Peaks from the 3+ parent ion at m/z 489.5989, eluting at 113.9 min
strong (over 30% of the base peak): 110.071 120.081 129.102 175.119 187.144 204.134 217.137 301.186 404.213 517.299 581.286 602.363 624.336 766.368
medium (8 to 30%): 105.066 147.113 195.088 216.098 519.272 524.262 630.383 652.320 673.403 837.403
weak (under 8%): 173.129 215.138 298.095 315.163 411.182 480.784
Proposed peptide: HC[+57.0215]IIGANALIAEGK, high
Mods: carbamidomethylation on C2; Chemical formula: C63H107N19O19S; Monoisotopic mass: 1465.7711 Da; Matched intensity: 62%; Bond coverage: 11 of 13; Source protein: Gamma carbonic anhydrase family protein (PP_1454, Q88MW4); Taxon: Pseudomonas putida
Assignments: imm(H) at 110.07; y(1)-18 at 129.10; y(1) at 147.11; y(2) at 204.13; b(2) at 298.10; y(3)-18 at 315.16; y(4) at 404.21; b(3) at 411.18; y(5) at 517.30; b(4) at 524.26; b(5) at 581.29; y(6) at 630.38; b(6) at 652.32; b(7) at 766.37; b(8) at 837.40

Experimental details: The sample under study is from Pseudomonas putida KT2440. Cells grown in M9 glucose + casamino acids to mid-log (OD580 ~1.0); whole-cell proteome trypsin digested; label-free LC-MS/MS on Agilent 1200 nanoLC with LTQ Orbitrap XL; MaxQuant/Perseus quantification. Enzymatic digestion was performed using trypsin. Instrument | LTQ Orbitrap XL.